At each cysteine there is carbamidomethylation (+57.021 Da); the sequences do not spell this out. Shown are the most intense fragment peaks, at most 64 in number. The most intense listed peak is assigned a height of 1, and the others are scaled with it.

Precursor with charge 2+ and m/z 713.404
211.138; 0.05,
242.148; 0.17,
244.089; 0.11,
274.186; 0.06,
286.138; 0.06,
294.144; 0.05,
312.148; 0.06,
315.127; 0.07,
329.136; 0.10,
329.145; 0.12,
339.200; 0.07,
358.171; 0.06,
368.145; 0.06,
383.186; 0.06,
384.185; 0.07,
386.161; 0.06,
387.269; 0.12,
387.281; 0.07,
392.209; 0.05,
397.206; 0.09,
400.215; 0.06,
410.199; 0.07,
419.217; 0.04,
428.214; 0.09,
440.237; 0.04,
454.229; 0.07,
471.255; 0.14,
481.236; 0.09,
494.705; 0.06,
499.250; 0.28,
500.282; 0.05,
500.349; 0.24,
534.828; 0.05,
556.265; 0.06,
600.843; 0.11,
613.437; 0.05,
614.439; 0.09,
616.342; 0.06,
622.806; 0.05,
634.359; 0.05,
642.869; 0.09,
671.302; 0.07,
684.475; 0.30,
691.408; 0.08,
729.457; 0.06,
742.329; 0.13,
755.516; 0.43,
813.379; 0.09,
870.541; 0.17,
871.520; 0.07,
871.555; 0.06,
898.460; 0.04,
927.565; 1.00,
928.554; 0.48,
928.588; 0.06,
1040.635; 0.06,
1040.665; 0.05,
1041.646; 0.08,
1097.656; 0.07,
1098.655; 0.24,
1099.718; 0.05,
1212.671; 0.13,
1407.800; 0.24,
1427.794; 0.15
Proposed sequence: AAVEQGLIDLVAAR
P(correct): 60%
Also possible: none
Precursor neutral mass: 1424.793 Da
Interpreted peaks:
211.138; 0.05 [?],
242.148; 0.17 [b3],
244.089; 0.11 [?],
274.186; 0.06 [?],
286.138; 0.06 [?],
294.144; 0.05 [?],
312.148; 0.06 [?],
315.127; 0.07 [internal-EQG],
329.136; 0.10 [?],
329.145; 0.12 [?],
339.200; 0.07 [?],
358.171; 0.06 [?],
368.145; 0.06 [?],
383.186; 0.06 [?],
384.185; 0.07 [?],
386.161; 0.06 [?],
387.269; 0.12 [?],
387.281; 0.07 [?],
392.209; 0.05 [?],
397.206; 0.09 [?],
400.215; 0.06 [?],
410.199; 0.07 [?],
419.217; 0.04 [?],
428.214; 0.09 [internal-AVEQ],
440.237; 0.04 [?],
454.229; 0.07 [?],
471.255; 0.14 [a5],
481.236; 0.09 [b5-18],
494.705; 0.06 [?],
499.250; 0.28 [b5],
500.282; 0.05 [?],
500.349; 0.24 [?],
534.828; 0.05 [?],
556.265; 0.06 [b6],
600.843; 0.11 [?],
613.437; 0.05 [?],
614.439; 0.09 [?],
616.342; 0.06 [?],
622.806; 0.05 [?],
634.359; 0.05 [?],
642.869; 0.09 [?],
671.302; 0.07 [?],
684.475; 0.30 [?],
691.408; 0.08 [?],
729.457; 0.06 [?],
742.329; 0.13 [?],
755.516; 0.43 [?],
813.379; 0.09 [?],
870.541; 0.17 [y8],
871.520; 0.07 [?],
871.555; 0.06 [?],
898.460; 0.04 [?],
927.565; 1.00 [y9],
928.554; 0.48 [?],
928.588; 0.06 [?],
1040.635; 0.06 [?],
1040.665; 0.05 [?],
1041.646; 0.08 [?],
1097.656; 0.07 [?],
1098.655; 0.24 [?],
1099.718; 0.05 [?],
1212.671; 0.13 [?],
1407.800; 0.24 [?],
1427.794; 0.15 [?]

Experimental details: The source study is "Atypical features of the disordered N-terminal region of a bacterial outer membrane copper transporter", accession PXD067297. Sample species: Caulobacter vibrioides NA1000. Experimental condition: strain: NA1000; medium: PYE. Protein cleavage by trypsin. The instrument in this experiment was timsTOF Pro.